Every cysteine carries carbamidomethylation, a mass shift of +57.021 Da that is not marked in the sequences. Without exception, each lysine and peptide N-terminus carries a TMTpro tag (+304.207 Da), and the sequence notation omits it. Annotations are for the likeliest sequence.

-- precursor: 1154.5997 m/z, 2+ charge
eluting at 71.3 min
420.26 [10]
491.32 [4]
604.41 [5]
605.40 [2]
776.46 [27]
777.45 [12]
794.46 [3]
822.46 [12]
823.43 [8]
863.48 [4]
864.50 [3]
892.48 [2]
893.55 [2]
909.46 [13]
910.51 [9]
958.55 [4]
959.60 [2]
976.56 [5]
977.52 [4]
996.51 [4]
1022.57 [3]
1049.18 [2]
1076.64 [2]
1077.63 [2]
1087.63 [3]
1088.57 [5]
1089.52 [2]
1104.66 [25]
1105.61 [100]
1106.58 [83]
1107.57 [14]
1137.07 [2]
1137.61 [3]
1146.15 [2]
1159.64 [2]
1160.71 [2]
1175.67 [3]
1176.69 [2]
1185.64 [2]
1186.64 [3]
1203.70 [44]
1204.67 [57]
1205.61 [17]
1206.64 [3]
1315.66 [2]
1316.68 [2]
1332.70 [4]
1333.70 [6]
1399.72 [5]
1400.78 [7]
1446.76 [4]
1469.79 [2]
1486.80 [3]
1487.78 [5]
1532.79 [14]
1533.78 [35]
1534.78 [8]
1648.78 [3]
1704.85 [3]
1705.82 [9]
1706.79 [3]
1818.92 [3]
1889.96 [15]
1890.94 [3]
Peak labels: 420.26 (b1); 491.32 (b2); 604.41 (b3); 605.40 (b3 M+1); 776.46 (b5); 777.45 (b5 M+1); 822.46 (y8); 823.43 (y8 M+1); 863.48 (b6); 864.50 (b6 M+1); 892.48 (y9-NH3); 909.46 (y9); 910.51 (y9 M+1); 958.55 (b7-H2O); 959.60 (b7-H2O M+1); 976.56 (b7); 1076.64 (a8); 1088.57 (y11-NH3); 1089.52 (y11-NH3 M+1); 1104.66 (b8); 1105.61 (y11); 1106.58 (y11 M+1); 1175.67 (a9); 1185.64 (b9-H2O); 1203.70 (b9); 1204.67 (y12); 1205.61 (y12 M+1); 1315.66 (y13-NH3); 1332.70 (y13); 1399.72 (b11); 1469.79 (b12-NH3); 1486.80 (b12); 1532.79 (y15); 1704.85 (y17)
Call: DALGDSLQVPVSPSSTTSSR, high
Formula: C90[13C]7H163N25[15N]2O37; Monoisotopic mass: 2307.1879 Da; Share of listed intensity explained: 75%; Bonds covered: 10 of 19; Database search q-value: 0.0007; Source protein: PALM2-AKAP2 fusion protein (PALM2AKAP2, Q9Y2D5); Position in protein: 372-391; Protein's organism: Homo sapiens; Order not fixed by the main ion series: G4-D5, P10-V11, P13-R20

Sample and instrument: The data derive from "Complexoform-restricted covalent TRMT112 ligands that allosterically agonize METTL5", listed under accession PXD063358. Species sampled: Homo sapiens. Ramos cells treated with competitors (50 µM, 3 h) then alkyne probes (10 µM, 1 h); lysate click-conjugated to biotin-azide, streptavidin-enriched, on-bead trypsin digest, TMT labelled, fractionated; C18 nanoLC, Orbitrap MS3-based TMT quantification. Conditions of this sample: strain: Ramos; material: cells; extract: streptavidin enrichment of probe-labelled proteins (protein-directed ABPP); method: TMT multiplex, MS3, Orbitrap; multiplexed conditions: DMSO or competitors FWG-1A, FWG-1B, FWG-2A, FWG-2B (50 µM, 3 h) followed by alkyne probes FWG-3A, FWG-3B, FWG-4A, FWG-4B (10 µM, 1 h); fraction: 06. Cleavage enzyme: trypsin. Spectra were acquired by CID fragmentation. Fragment masses are of low resolution, good to about 0.5 m/z.